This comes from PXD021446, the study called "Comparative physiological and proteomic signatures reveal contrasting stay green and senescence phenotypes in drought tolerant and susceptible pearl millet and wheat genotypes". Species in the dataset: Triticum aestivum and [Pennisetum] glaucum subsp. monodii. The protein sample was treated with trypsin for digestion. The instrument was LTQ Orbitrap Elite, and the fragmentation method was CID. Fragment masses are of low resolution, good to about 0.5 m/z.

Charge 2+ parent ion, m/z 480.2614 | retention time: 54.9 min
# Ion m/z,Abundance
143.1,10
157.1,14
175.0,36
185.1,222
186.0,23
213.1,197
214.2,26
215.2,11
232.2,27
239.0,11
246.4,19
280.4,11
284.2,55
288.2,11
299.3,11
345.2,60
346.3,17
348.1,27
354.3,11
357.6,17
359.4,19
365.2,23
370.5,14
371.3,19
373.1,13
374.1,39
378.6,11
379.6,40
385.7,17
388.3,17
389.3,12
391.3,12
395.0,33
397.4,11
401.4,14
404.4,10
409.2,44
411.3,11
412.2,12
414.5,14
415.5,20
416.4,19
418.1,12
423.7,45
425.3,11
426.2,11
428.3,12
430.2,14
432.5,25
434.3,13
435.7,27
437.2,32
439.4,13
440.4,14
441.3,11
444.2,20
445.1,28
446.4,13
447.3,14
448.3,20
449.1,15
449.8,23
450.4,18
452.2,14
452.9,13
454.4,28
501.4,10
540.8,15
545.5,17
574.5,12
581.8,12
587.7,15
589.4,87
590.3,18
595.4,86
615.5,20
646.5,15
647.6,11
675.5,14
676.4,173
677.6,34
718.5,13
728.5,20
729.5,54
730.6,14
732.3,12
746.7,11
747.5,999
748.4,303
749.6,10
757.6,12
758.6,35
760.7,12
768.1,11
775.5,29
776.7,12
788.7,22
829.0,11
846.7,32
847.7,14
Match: IVASEDIGR
Assignment confidence: 99%
Modifications: none; Formula: C40H70N12O15; Theoretical neutral mass: 958.5084 Da; Share of listed intensity explained: 58%; Bonds covered: 7 of 8; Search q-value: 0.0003; Stretches of unproven order: E5-D6
Matched peaks: 175.0 is y1, 185.1 is a2, 213.1 is b2, 232.2 is y2, 284.2 is b3, 345.2 is y3, 423.7 is y8++, 589.4 is y5, 590.3 is y5 13C, 676.4 is y6, 728.5 is b7, 747.5 is y7, 748.4 is y7 13C